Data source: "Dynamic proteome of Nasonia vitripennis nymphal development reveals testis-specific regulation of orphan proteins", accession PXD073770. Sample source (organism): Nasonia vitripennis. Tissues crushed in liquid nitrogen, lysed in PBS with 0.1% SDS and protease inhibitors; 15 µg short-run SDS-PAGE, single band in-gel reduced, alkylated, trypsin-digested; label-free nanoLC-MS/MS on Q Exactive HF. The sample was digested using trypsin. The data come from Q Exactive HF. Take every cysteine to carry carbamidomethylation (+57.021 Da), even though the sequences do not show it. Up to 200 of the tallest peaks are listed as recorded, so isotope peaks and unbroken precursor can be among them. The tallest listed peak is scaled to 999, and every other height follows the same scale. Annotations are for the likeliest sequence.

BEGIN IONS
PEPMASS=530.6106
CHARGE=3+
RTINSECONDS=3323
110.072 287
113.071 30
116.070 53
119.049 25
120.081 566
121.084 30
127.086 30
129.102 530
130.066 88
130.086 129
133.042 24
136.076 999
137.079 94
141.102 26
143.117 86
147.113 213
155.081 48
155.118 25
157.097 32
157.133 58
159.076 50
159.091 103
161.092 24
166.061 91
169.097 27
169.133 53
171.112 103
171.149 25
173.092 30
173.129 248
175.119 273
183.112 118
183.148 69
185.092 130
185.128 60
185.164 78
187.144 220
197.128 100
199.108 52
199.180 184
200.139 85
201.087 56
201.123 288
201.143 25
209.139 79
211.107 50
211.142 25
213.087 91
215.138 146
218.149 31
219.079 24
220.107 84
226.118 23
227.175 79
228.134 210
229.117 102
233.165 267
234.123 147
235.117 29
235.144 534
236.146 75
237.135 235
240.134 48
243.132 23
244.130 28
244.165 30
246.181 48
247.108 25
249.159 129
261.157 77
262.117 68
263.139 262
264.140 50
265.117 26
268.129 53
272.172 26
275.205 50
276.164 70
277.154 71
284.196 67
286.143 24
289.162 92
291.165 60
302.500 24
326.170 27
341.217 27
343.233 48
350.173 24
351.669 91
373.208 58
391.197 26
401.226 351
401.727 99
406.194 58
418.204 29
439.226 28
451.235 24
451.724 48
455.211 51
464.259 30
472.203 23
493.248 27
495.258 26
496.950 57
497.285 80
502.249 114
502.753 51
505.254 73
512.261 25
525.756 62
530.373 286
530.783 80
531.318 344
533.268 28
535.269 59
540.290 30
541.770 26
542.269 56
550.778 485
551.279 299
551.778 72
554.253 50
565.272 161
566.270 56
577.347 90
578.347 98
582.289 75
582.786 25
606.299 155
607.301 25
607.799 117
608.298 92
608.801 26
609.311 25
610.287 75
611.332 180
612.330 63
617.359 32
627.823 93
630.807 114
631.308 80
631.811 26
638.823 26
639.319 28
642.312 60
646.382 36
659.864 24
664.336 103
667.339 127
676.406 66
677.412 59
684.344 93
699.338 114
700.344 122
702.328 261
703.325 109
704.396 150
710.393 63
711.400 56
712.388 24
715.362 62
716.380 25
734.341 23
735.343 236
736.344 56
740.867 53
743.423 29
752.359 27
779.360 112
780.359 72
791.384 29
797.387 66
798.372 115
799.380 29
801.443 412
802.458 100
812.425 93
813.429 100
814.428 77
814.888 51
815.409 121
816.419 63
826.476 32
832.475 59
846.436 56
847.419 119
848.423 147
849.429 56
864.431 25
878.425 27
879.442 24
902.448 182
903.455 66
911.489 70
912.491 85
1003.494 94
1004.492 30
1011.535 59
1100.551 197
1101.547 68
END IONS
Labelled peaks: Imm-H at 110.072; Imm-F at 120.081; Imm-F M+1 at 121.084; Imm-Y at 136.076; Imm-Y M+1 at 137.079; y1 at 175.119; a2 at 235.144; a2 M+1 at 236.146; b2 at 263.139; b2 M+1 at 264.140; y2 at 289.162; y5++ at 351.669; internal YLN at 391.197; y3 at 418.204; y7++ at 451.724; y8-H2O++ at 493.248; y8++ at 502.249; y8++ M+1 at 502.753; y9-H2O++ at 541.770; y9-NH3++ at 542.269; y9++ at 550.778; y9++ M+1 at 551.279; y9++ M+2 at 551.778; y4 at 565.272; y4 M+1 at 566.270; y10++ at 607.799; y10++ M+1 at 608.298; y10++ M+2 at 608.801; y11++ at 664.336; y5 at 702.328; y5 M+1 at 703.325; y6 at 815.409; y6 M+1 at 816.419; y7 at 902.448; y7 M+1 at 903.455; y8 at 1003.494; y8 M+1 at 1004.492; y9 at 1100.551; y9 M+1 at 1101.547
Best match: VYLNPTSIHFENR - 90%
Mods: none
Elemental formula: C72H108N20O21
Theoretical neutral mass: 1588.7998 Da
Error: +6.4 ppm
Explained intensity: 33%
Bonds covered: 11 of 12
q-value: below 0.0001
Order taken from the database: V1-Y2
Another precursor seems to contribute: HVVFGAVVDGM[Oxidation]DVVK (3+, m/z 529.94): y1 at 147.113; b2 at 237.135; y2 at 246.181; b5 at 540.290; b6 at 611.332; y7 at 779.360; y8 at 878.425